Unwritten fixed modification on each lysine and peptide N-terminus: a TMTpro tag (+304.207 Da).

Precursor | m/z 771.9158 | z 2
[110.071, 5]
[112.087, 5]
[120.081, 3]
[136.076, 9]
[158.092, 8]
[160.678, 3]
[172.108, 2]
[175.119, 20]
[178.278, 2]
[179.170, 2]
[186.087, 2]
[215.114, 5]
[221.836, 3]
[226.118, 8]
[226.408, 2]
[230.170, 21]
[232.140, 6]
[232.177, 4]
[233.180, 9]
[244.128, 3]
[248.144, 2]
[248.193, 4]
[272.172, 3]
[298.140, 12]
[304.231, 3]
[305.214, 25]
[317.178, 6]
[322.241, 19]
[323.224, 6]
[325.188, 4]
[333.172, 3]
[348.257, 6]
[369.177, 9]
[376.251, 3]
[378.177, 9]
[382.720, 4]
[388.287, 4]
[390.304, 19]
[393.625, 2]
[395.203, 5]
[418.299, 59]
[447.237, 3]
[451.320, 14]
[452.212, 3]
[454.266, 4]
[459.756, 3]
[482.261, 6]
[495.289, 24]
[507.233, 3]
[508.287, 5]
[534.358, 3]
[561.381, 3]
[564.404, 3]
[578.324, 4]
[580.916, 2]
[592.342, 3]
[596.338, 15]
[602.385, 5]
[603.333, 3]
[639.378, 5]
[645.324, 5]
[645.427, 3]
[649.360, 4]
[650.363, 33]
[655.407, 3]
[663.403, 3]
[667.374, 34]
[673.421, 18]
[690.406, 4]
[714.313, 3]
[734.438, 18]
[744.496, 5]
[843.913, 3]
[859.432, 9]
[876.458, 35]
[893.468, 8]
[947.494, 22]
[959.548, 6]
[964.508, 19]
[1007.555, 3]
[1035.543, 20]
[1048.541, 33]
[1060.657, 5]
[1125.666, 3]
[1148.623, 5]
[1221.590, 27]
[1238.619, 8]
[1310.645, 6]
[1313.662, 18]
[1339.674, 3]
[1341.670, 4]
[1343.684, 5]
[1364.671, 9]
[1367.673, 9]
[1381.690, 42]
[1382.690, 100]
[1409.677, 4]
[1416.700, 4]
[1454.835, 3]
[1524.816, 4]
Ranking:
1. W(kyn)TAPEAALYGR - probable, 90%
Modified residues: oxidation to kynurenine on W1
Monoisotopic mass: 1541.8163 Da
Precursor error: +0.5 ppm
Explained intensity: 40%
Bond coverage: 9 of 10
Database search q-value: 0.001
Observed mass: 1541.817 Da
Residues whose order the peaks leave open: P4-E5
Identified fragments: 876.458 [y8] | 667.374 [b3] | 650.363 [y6] | 1048.541 [y10] | 305.214 [tag ion] | 495.289 [b1] | 947.494 [y9] | 175.119 [y1] | 1035.543 [b7] | 964.508 [b6] | 596.338 [b2] | 298.140 [internal-APE] | 136.076 [immonium Y] | 378.177 [y3-NH3] | 369.177 [internal-APEA] | 859.432 [y8-NH3] | 893.468 [b5] | 158.092 [y1-NH3] | 232.140 [y2] | 482.261 [internal-PEAAL] | 1148.623 [b8] | 645.324 [internal-PEAALY] | 639.378 [a3] | 112.087 [immonium R-NH3] | 508.287 [y4] | 215.114 [y2-NH3] | 395.203 [y3] | 649.360 [b3-H2O] | 578.324 [b2-H2O]

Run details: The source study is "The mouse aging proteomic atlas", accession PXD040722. Sampled organism(s): Mus musculus. Recorded for this sample: strain: C57BL/6J; genotype: wild type; mixed in run: ages 6, 15, 24 and 30 months. Proteins were digested with trypsin. The instrument used was Orbitrap Fusion Lumos.